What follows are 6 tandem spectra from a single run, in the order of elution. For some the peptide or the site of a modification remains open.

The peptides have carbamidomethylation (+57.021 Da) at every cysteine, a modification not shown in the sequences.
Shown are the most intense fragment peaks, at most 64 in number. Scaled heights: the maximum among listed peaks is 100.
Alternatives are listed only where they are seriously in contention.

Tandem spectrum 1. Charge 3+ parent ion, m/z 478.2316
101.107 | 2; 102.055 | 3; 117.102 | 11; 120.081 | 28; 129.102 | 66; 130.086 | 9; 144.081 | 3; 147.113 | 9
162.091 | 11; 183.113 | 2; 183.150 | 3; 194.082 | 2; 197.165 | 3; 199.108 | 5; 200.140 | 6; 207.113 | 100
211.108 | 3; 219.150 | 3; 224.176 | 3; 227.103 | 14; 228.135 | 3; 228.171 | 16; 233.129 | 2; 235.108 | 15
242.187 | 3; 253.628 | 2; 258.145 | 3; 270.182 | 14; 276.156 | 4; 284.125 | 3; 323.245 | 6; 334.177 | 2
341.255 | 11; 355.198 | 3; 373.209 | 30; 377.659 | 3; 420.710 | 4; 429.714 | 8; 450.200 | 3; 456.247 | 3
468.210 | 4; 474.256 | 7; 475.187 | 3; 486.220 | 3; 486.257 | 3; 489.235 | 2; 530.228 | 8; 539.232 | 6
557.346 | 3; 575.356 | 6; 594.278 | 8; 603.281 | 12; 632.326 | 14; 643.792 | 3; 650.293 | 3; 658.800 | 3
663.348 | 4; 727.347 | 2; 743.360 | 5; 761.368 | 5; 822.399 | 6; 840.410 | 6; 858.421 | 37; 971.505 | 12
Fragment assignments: none made
Top candidate: not identified

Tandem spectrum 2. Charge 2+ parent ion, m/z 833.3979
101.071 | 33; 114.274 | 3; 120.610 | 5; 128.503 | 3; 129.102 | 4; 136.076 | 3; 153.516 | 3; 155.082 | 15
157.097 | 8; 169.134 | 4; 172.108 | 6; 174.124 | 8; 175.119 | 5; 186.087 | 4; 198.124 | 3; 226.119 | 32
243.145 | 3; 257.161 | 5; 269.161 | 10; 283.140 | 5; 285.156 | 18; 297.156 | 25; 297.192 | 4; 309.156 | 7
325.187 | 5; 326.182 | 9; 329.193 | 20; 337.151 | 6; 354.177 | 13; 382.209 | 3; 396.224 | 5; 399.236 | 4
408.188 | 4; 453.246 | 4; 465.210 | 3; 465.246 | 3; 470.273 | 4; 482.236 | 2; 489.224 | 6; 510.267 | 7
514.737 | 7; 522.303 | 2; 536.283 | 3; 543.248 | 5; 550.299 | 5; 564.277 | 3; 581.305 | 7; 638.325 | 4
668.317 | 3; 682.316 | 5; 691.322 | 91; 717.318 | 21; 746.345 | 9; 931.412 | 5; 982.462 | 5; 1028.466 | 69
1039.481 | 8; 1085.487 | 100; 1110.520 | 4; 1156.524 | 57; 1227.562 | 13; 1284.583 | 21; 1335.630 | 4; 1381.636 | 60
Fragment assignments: {"1085.487": "y10", "691.322": "y14 2+", "1028.466": "y9", "1381.636": "y14", "1156.524": "y11", "101.071": "imm(Q)", "226.119": "internal QP", "297.156": "internal PGAA", "717.318": "y6", "1284.583": "y13", "329.193": "y3", "285.156": "b3", "155.082": "internal PG", "1227.562": "y12", "354.177": "internal QPGA", "746.345": "y15-H2O 2+", "157.097": "b2", "510.267": "b6", "581.305": "b7", "514.737": "y9 2+", "489.224": "y4", "543.248": "y10 2+", "257.161": "a3", "175.119": "y1", "325.187": "internal AGPV", "283.140": "internal GQP", "931.412": "y8", "682.316": "y14-H2O 2+", "129.102": "a2", "638.325": "b8", "186.087": "internal GQ", "564.277": "b7-NH3", "198.124": "internal QP-CO", "382.209": "b4"}
Top candidate: VGQPGAAGPVS(fo)PMCPGR
Estimated confidence: very likely, 90%
Backbone bonds with an ion: 12 of 16; Source protein: Alpha-2-HS-glycoprotein (Ahsg, P29699)

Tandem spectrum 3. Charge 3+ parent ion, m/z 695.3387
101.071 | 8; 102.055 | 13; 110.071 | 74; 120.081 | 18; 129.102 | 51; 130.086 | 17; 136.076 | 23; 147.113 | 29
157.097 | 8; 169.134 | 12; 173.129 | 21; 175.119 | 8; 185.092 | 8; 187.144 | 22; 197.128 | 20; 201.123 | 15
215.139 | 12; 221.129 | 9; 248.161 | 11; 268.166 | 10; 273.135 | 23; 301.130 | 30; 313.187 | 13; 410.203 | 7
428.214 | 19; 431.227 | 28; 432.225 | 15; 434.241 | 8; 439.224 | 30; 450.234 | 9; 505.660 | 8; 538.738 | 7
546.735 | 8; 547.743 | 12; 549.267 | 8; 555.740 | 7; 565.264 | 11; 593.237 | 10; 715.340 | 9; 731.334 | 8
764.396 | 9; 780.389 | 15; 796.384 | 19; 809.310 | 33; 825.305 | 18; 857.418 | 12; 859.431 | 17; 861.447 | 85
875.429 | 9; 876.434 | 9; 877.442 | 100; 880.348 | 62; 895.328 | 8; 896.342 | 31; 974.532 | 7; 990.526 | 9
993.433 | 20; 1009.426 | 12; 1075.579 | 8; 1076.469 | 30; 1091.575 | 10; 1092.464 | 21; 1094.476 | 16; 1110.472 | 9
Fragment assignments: {"877.442": "y7", "110.071": "imm(H)", "880.348": "b7", "129.102": "y1-H2O", "809.310": "b6", "301.130": "b2", "1076.469": "b9-H2O", "439.224": "y7 2+", "147.113": "y1", "136.076": "imm(Y)", "273.135": "a2", "187.144": "internal LT-CO", "197.128": "internal LT-H2O", "993.433": "b8", "428.214": "internal PSKD", "130.086": "y1-NH3", "859.431": "y7-H2O", "1094.476": "b9", "432.225": "y3-H2O", "780.389": "y6", "102.055": "imm(E)", "313.187": "internal PSK", "547.743": "b9 2+", "215.139": "internal LT", "248.161": "y2", "565.264": "y4", "1091.575": "y9", "593.237": "b4", "990.526": "y8", "450.234": "y3", "185.092": "internal PS", "157.097": "internal PS-CO", "731.334": "internal PSKDW(ox)T", "538.738": "b9-H2O 2+"}
Top candidate: HYYESEALTIPSKDW(ox)TK
Estimated confidence: likely, 65%
Other candidates: HYYESEALTIP(ox)SKDWTK, long shot, 5%; other, long shot, 30%

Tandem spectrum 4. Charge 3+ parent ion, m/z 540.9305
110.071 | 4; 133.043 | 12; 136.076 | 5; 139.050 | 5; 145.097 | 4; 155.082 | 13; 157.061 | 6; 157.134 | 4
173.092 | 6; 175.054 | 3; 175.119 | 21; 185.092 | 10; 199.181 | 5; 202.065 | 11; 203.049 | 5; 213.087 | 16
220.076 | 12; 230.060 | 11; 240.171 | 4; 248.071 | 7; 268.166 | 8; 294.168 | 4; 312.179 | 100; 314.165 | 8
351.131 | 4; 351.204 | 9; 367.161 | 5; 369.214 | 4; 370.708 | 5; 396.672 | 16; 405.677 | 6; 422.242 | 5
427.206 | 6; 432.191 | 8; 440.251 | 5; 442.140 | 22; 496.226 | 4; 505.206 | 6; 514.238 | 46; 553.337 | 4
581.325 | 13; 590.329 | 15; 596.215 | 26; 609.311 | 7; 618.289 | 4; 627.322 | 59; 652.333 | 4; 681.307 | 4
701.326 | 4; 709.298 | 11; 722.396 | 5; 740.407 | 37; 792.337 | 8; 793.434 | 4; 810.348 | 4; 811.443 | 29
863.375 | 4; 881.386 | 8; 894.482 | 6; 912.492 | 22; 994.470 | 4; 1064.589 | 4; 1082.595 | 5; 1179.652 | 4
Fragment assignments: {"312.179": "y2", "627.322": "y5", "514.238": "y4", "740.407": "y6", "811.443": "y7", "596.215": "b6", "442.140": "b4", "912.492": "y8", "175.119": "y1", "590.329": "y11 2+", "155.082": "internal PG", "581.325": "y11-H2O 2+", "133.043": "a1", "220.076": "a2", "709.298": "b7", "230.060": "b2-H2O", "185.092": "internal SP", "792.337": "b8-H2O", "314.165": "y5 2+", "268.166": "internal PGL", "881.386": "b9", "609.311": "y5-H2O", "248.071": "b2", "427.206": "y3", "894.482": "y8-H2O", "173.092": "internal TA", "440.251": "internal PGLTA", "1082.595": "y10", "722.396": "y6-H2O", "370.708": "y6 2+", "294.168": "y2-H2O", "681.307": "a7", "145.097": "internal TA-CO", "110.071": "imm(H)", "369.214": "internal PGLT", "994.470": "b10", "810.348": "b8", "1179.652": "y11", "496.226": "y4-H2O", "553.337": "internal PGLTAL", "1064.589": "y10-H2O", "863.375": "b9-H2O", "793.434": "y7-H2O"}
Top candidate: CSPD(-h2o)PGLTALLSDHR
Estimated confidence: very likely, 85%
Other candidates: other, long shot, 15%
Backbone bonds with an ion: 12 of 14; Source protein: Hemopexin (Hpx, Q91X72)

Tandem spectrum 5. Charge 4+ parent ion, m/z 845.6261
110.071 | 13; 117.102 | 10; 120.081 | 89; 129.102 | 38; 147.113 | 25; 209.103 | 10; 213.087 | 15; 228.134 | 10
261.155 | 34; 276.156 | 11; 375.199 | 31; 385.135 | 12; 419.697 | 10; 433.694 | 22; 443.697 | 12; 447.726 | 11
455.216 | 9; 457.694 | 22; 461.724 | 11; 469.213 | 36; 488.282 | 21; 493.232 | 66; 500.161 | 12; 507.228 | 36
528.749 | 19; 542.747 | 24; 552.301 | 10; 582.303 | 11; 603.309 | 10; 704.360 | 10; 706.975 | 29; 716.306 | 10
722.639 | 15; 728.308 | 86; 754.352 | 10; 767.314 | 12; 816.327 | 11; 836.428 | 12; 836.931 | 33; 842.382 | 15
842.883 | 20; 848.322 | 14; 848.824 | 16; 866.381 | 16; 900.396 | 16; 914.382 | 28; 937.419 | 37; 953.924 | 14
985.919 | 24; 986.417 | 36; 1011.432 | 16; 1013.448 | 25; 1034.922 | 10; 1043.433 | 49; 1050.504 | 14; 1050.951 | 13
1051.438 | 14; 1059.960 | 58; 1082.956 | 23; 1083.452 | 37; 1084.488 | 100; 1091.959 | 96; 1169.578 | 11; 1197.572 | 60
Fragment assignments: {"1084.488": "b10", "1091.959": "y19 2+", "120.081": "imm(F)", "728.308": "y19 3+", "1197.572": "b11", "1059.960": "y19-CH4SO 2+", "1043.433": "y18 2+", "129.102": "y1-H2O", "1083.452": "y19-NH3 2+", "986.417": "y17 2+ 13C", "507.228": "b9 2+", "261.155": "y2", "375.199": "y3", "914.382": "b8", "1013.448": "b9", "147.113": "y1", "542.747": "b10 2+", "985.919": "y17 2+", "1082.956": "y19-H2O 2+", "457.694": "b8 2+", "488.282": "y4", "842.883": "y14 2+ 13C", "1011.432": "y18-CH4SO 2+", "842.382": "y14 2+", "213.087": "internal PN(deam)", "953.924": "y17-CH4SO 2+", "110.071": "imm(H)", "500.161": "internal PN(deam)GDD", "385.135": "internal PN(deam)GD", "582.303": "b5", "1169.578": "a11", "228.134": "internal NL", "754.352": "b7", "603.309": "y5", "1034.922": "y18-NH3 2+"}
Top candidate: FPSLHGDCVALPN(deam)GDDGECRGNLFM(ox)DINNK
Estimated confidence: likely, 65%
Other candidates: FPSLHGDCVALPNGDDGECRGN(deam)LFM(ox)DINNK, long shot, 20%; other, long shot, 15%
Source protein: Kininogen-1 (Kng1, O08677)

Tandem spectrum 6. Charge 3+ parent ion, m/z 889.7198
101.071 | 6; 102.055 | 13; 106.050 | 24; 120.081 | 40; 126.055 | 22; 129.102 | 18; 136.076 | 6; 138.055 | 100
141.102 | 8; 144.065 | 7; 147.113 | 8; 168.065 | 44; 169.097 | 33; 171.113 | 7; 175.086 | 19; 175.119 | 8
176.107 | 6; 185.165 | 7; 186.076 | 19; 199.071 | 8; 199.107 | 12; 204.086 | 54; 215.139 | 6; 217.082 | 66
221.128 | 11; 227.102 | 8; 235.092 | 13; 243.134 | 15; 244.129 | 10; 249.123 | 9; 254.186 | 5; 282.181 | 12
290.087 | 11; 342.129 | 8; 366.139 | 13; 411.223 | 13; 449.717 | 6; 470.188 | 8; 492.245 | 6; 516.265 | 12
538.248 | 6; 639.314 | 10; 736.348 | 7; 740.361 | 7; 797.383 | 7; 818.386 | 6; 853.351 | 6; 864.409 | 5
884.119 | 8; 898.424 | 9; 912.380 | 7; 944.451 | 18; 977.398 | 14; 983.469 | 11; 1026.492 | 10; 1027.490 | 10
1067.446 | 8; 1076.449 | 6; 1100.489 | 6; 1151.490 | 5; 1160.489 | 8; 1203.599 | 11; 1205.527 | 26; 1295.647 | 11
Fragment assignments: {"217.082": "y2-H2O", "120.081": "imm(F)", "106.050": "y1", "944.451": "b8", "235.092": "y2", "102.055": "imm(E)", "411.223": "internal PAIE", "516.265": "y5", "282.181": "internal PAI", "221.128": "a2", "639.314": "b5", "249.123": "b2", "1160.489": "b20 2+", "470.188": "internal PEDQ", "342.129": "internal PED", "797.383": "b7", "740.361": "b6", "101.071": "imm(Q)", "492.245": "b4"}
Top candidate: FTDKFTGFWDSNPEDQPTPAIES plus a potassium ion in place of a proton (+37.956 Da), site not determined
Estimated confidence: very likely, 90%
Source protein: Apolipoprotein C-III (Apoc3, P33622)

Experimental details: Organism: Mus musculus. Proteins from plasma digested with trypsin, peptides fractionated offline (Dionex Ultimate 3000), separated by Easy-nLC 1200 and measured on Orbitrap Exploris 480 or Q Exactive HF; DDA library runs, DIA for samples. Sample details: material: blood plasma. Proteins were proteolysed with trypsin. Fragmentation | HCD.